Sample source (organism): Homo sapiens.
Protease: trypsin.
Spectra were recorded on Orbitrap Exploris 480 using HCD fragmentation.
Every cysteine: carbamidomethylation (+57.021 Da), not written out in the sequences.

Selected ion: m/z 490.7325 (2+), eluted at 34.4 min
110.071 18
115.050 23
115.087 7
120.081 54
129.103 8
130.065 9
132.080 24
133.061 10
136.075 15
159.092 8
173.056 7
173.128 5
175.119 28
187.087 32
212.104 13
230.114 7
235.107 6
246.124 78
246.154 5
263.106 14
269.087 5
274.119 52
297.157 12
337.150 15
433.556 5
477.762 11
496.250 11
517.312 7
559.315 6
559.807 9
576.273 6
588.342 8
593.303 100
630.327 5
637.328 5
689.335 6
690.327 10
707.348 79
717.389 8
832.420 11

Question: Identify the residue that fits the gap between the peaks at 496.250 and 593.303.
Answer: Subtraction gives 97.053, which matches the residue mass of proline (P) (97.053).

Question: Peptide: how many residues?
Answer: 8 residues in total.

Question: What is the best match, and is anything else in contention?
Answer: {"SWNPSYAR": 0.99}

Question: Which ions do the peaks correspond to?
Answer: [(136.075, "imm(Y)"), (159.092, "imm(W)"), (175.119, "y(1)"), (212.104, "int(NP)"), (235.107, "int(YA)"), (246.124, "a(2)"), (246.154, "y(2)"), (274.119, "b(2)"), (297.157, "y(5)(2+)"), (496.250, "y(4)"), (576.273, "y(5)-NH3"), (593.303, "y(5)"), (689.335, "y(6)-H2O"), (690.327, "y(6)-NH3"), (707.348, "y(6)")]

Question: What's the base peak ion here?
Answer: The signal at m/z 593.303 corresponds to y(5), namely the last 5 residues (PSYAR), charge 1+.

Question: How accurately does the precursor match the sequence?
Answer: -0.7 ppm, based on a calculated m/z of 490.7329.

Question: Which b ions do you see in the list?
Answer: b2.